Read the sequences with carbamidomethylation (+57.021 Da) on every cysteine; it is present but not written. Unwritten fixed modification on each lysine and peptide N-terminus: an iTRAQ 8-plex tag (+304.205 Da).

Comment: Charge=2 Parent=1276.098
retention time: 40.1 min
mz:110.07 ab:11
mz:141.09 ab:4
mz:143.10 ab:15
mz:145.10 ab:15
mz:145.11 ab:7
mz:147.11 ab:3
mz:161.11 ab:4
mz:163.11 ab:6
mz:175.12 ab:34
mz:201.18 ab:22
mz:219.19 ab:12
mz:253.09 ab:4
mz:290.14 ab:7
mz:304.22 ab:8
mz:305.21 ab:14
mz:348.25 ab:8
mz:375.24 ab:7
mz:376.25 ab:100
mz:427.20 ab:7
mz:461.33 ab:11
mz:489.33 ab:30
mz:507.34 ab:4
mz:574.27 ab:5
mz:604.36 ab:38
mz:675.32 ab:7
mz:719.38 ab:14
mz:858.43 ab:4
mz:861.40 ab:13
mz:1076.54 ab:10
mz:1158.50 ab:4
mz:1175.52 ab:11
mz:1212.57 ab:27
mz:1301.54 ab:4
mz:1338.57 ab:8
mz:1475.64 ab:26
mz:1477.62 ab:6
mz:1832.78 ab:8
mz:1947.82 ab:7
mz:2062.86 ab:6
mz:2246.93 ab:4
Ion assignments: 376.25: b1; 604.36: b3; 175.12: y1; 489.33: b2; 1475.64: y11; 719.38: b4; 861.40: y6; 1175.52: y9; 110.07: H immonium; 461.33: a2; 1076.54: b7; 1338.57: y10; 348.25: a1; 1832.78: y14; 290.14: y2; 427.20: y3; 1947.82: y15; 675.32: y5; 2062.86: y16; 574.27: y4; 253.09: internal DH; 1158.50: y9-NH3
Rank 1: AIN[Deamidated]DLEDHYGQEWTFHDR
Assignment confidence: secure
Not ruled out: n/a
Formula: C106[13C]7H159N30[15N]O37
Matched intensity: 69%
Bond coverage: 13 of 17
Measured neutral mass: 2550.181 Da

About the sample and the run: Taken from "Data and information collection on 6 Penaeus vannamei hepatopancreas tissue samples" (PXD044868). Source organism: Penaeus vannamei. Sample details: material: hepatopancreas; treatment: white spot syndrome virus infection; time: 12 h post infection. The protease used was trypsin. Instrument of acquisition: Q Exactive HF.